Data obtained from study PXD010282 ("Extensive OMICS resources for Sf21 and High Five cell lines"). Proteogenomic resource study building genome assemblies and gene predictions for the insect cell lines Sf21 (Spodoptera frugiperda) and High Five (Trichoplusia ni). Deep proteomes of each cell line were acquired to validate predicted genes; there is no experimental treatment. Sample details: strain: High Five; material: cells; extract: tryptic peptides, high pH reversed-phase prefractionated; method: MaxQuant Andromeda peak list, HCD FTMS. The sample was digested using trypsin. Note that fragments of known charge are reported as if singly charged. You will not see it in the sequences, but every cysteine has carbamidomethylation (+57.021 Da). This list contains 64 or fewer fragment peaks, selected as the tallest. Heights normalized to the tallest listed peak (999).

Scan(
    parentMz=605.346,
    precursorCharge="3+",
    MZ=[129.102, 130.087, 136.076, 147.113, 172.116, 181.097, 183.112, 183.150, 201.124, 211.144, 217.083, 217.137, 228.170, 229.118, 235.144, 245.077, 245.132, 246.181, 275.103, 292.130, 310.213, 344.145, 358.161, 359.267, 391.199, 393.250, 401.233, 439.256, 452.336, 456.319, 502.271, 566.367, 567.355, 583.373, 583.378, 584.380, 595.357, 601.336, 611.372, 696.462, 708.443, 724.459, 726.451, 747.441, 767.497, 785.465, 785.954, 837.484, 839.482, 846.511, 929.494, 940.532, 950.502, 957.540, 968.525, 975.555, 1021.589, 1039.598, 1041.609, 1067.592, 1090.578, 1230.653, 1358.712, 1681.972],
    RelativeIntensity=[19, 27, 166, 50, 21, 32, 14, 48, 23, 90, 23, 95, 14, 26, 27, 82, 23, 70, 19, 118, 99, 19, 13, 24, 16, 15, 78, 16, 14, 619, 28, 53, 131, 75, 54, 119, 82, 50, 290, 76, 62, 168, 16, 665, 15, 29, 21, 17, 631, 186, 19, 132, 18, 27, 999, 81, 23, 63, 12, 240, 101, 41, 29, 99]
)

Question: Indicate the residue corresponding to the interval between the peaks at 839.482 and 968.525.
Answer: For a gap of 129.043, the match is glutamate (E), with residue mass 129.043.

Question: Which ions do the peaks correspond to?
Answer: 129.10 y1-H2O; 130.09 y1-NH3; 136.08 imm. Y; 147.11 y1; 183.15 PI-CO internal; 201.12 b3++; 211.14 PI internal; 217.08 DE-CO internal; 217.14 a2; 228.17 y2-H2O; 229.12 LD internal; 245.08 DE internal; 245.13 b2; 246.18 y2; 292.13 YQ internal; 310.21 PLV internal; 344.15 DEV internal; 358.16 LDE internal; 359.27 y3; 391.20 VYQ internal; 401.23 b3; 439.26 PILD internal; 456.32 y4; 502.27 YQPL internal; 567.36 y5-NH3; 583.38 a5; 584.38 y5; 611.37 b5; 696.46 a6; 724.46 b6; 747.44 y6; 785.47 y13++; 839.48 b7; 846.51 y7; 940.53 a8; 957.54 y8-H2O; 968.53 b8; 975.56 y8; 1039.60 a9; 1067.59 b9; 1090.58 y9; 1230.65 b10; 1358.71 b11

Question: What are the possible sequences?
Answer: {"MIRPILDEVYQPLVK": "confident, 99%"}

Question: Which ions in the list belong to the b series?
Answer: b2, b3, b5, b6, b7, b8, b9, b10 and b11.